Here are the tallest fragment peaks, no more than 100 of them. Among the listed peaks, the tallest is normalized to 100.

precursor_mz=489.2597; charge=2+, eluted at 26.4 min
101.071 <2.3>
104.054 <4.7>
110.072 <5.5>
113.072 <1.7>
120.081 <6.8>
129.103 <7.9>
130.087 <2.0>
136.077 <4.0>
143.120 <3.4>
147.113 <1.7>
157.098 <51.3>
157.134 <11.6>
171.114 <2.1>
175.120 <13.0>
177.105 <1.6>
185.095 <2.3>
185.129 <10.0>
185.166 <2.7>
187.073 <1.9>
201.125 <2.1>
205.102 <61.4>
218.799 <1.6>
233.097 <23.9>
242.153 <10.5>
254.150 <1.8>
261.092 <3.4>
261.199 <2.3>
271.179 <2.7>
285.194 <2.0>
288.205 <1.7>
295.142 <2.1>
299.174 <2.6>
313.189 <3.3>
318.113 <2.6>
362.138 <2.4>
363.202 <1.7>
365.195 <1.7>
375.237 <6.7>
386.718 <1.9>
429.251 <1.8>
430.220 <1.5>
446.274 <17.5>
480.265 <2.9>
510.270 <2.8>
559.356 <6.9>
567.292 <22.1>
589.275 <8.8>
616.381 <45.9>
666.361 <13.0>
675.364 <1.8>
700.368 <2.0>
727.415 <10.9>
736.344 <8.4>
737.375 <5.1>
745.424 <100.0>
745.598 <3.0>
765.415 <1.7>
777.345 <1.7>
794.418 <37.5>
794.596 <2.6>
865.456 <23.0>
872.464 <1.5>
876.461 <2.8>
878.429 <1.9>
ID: TMEGLASLR
Probability: 0.99
Precursor mass error: +3.8 ppm | Explained intensity: 58% | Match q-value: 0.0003 | Neutral mass: 976.505 Da | Specificity: one end was not made by the enzyme
Explained peaks:
imm M: 104.054
internal-GL-CO: 143.120
internal-LA-CO: 157.134
internal-GL: 171.114
y1: 175.120
internal-LA: 185.129
internal-EG: 187.073
internal-SL: 201.125
a2: 205.102
b2: 233.097
internal-GLA: 242.153
internal-ME: 261.092
y2-NH3: 271.179
y2: 288.205
internal-MEG: 318.113
b3: 362.138
y3: 375.237
y4-NH3: 429.251
y8-NH3++: 430.220
y4: 446.274
y5: 559.356
y6: 616.381
y7-H2O: 727.415
y7: 745.424
y8: 876.461

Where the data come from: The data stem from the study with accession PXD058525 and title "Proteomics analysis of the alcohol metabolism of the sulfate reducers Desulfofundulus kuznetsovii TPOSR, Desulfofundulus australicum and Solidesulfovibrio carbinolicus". The sample: material: cells; genotype: wild type; treatment: electron donor: methanol; dose: 20 mM; medium: sulfate basal medium with cobalt and vitamin B12; time: mid-exponential phase. The protein sample was treated with trypsin for digestion. Which instrument and fragmentation? Orbitrap Exploris 480 and HCD.